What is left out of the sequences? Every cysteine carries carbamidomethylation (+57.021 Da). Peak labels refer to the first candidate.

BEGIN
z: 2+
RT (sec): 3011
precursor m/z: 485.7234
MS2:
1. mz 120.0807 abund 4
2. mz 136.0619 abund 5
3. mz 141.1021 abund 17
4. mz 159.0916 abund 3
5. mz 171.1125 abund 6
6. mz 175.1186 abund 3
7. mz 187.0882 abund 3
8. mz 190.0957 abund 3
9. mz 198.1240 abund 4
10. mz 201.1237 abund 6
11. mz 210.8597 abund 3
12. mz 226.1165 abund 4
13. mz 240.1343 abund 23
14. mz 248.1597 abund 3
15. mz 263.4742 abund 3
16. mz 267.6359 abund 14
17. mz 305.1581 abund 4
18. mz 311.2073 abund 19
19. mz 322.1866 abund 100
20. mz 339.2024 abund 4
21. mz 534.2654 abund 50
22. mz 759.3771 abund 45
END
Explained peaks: y1 +R = 175.1186, y2 +F = 322.1866, y4 +PD = 534.2654, y4(2+) = 267.6359, b2 +LG = 171.1125, y2-NH3 = 305.1581, y7-H3PO4 = 759.3771, b3-H3PO4 = 240.1343, b4-H3PO4 = 339.2024, imm. F = 120.0807
Best candidate: LGS[Phospho]VPDFR
Posterior probability: 99%
Chemical formula: C40H64N11O15P
Calculated monoisotopic mass: 969.4321 Da
Precursor error: +0.2 ppm
Matched intensity: 78%
Backbone bonds with an ion: 4 of 7
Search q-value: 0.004
Protein: Liprin-alpha-1 (PPFIA1, Q13136)
Position in protein: 528-535
Organism: Homo sapiens
Order not shown by the fragments: L1-G2, S3-V4, P5-D6

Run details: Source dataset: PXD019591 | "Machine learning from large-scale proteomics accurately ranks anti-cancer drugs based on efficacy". The biological material was derived from Homo sapiens. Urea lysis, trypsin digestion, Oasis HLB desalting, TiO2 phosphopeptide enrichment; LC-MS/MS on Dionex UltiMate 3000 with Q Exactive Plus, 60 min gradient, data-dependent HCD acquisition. Digestion: trypsin. The instrument in this experiment was Q Exactive Plus.